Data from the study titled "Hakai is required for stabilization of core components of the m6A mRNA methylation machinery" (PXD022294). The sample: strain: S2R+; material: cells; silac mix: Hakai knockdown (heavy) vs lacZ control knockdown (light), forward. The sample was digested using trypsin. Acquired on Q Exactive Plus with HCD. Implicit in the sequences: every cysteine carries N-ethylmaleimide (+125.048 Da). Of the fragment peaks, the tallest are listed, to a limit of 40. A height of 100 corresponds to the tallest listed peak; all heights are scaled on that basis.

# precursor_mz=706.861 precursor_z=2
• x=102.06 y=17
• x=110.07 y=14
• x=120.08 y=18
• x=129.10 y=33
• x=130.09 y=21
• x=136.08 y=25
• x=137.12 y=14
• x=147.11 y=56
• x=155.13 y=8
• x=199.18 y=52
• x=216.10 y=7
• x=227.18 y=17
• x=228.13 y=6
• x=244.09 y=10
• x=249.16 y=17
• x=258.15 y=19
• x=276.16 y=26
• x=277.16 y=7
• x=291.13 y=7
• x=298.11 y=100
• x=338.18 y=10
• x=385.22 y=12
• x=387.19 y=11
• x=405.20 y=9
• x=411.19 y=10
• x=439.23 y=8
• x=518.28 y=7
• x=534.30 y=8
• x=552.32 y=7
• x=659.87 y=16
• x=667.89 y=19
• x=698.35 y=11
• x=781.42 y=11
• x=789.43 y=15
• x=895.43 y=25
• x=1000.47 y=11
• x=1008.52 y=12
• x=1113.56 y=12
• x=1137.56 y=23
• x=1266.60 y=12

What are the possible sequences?
RLDSFFEIEEK (confidence 0.99)

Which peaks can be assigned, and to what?
147.11  y1
129.10  y1-H2O
276.16  y2
895.43  b7
1137.56  b9
130.09  y1-NH3
258.15  y2-H2O
120.08  imm(F)
102.06  imm(E)
385.22  b3
1008.52  b8
1266.60  b10
387.19  y3-H2O
698.35  precursor-NH3^2
405.20  y3
518.28  y4

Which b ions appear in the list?
b3, b7, b8, b9 and b10.

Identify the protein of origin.
Protein sly1 homolog (Slh, Q24179), residues 401 to 411.

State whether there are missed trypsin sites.
After R1; 1 in total.

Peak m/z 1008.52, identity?
m/z 1008.52 is identified as b8, representing the first 8 residues (RLDSFFEI), charge 1+.